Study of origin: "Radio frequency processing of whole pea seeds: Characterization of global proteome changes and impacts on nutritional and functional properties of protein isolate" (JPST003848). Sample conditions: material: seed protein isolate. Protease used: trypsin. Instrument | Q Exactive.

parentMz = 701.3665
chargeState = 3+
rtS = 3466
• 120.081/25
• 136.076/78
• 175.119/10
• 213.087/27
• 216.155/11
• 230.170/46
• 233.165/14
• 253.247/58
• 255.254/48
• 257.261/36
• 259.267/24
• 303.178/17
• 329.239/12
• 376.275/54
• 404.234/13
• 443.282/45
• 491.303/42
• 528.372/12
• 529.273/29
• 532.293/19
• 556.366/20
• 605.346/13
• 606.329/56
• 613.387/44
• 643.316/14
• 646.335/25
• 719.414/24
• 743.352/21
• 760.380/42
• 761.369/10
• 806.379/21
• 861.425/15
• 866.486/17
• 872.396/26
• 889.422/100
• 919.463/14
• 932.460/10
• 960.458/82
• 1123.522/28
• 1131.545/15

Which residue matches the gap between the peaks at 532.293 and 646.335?
For a gap of 114.042, the match is asparagine (N), with residue mass 114.043.

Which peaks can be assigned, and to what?
376.275 is y1 +K(+229.16), 491.303 is y2 +D, 606.329 is y3 +N(+0.98), 719.414 is y4 +I, 866.486 is y5 +F, 404.234 is b2 +(+229.16)-SS, 532.293 is b3 +Q, 646.335 is b4 +N, 760.380 is b5 +N, 889.422 is b6 +E, 960.458 is b7 +A, 1123.522 is b8 +Y, 743.352 is b5-NH3, 872.396 is b6-NH3, 861.425 is a6, 932.460 is a7, 120.081 is imm. F, 136.076 is imm. Y, 230.170 is whole tag

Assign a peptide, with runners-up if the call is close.
1. (+229.16)-SSQNNEAYLFIN(+0.98)DK(+229.16), probability 98%